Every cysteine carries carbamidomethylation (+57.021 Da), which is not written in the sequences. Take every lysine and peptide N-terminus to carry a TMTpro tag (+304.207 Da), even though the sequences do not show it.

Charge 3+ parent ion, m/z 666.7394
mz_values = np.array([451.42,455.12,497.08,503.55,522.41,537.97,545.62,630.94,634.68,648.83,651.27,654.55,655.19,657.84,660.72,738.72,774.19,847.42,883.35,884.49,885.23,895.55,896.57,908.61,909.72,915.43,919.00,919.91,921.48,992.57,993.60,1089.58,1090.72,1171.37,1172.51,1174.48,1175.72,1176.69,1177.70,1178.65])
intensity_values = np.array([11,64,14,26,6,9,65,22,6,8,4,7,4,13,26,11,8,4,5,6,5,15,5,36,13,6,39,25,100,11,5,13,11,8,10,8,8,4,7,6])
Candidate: GKNPPPEFAK with an M+1 precursor
Probability correct: 0.60
Lower-ranked matches: -
Precursor neutral mass: 1997.196 Da (M+1 peak)
Marked peaks:
| m/z | ion |
|---|---|
| 451.42 | y1 |
| 455.12 | b3++ |
| 497.08 | y6++ |
| 503.55 | b4++ |
| 522.41 | y2 |
| 545.62 | y7++ |
| 660.72 | precursor-H2O+++ |
| 738.72 | b8++ |
| 774.19 | b9++ |
| 895.55 | y5 |
| 896.57 | y5 isotope |
| 908.61 | b3 |
| 909.72 | b3 isotope |
| 992.57 | y6 |
| 993.60 | y6 isotope |
| 1089.58 | y7 |
| 1090.72 | y7 isotope |

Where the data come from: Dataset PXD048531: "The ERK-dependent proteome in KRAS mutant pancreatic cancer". Organism(s): Homo sapiens. The proteins had been digested by trypsin. Run on Orbitrap Fusion Lumos, fragmented with CID. The fragment scans are low resolution (about ±0.5 m/z).